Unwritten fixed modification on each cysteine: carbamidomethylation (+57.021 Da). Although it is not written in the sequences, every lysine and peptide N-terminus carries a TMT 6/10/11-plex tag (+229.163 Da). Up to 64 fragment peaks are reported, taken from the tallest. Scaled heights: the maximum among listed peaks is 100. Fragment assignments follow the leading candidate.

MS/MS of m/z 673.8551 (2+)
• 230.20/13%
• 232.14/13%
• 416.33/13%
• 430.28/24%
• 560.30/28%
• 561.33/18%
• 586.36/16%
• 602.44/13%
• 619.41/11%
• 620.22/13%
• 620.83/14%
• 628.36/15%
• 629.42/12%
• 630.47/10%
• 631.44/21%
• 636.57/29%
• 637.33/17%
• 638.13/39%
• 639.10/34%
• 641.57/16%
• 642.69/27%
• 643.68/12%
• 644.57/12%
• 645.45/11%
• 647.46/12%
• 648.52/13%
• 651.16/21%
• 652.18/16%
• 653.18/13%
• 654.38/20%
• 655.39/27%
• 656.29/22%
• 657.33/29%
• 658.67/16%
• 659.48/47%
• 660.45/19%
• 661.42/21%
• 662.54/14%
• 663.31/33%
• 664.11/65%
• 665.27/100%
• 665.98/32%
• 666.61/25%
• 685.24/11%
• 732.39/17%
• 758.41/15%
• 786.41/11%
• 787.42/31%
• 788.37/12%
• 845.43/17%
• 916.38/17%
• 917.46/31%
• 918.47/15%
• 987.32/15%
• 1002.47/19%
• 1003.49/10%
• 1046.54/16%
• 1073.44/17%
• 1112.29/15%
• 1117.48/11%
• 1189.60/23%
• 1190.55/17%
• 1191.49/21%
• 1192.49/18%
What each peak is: {"232.14": "y2", "430.28": "b2", "647.46": "a4", "655.39": "y7-NH3", "657.33": "b4-H2O", "665.27": "p-H2O++", "732.39": "b5", "786.41": "y8", "845.43": "b6", "916.38": "b7", "917.46": "y9", "918.47": "y9 isotope", "987.32": "b8", "1046.54": "y10"}
Peptide: AEMNGLAAQGR
Probability: 0.99
Modifications: only the fixed ones
Protein match: Fructose-bisphosphate aldolase C (Aldoc, P05063)
Residues: 332-342

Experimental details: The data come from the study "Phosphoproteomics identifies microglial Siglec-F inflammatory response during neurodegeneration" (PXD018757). The sample under study is from Mus musculus. Experimental condition: method: TMT labelled, phosphopeptide enrichment, LC-MS/MS. Digestion: trypsin. Precursors were fragmented using CID. Expect fragment mass errors of up to 0.5 m/z.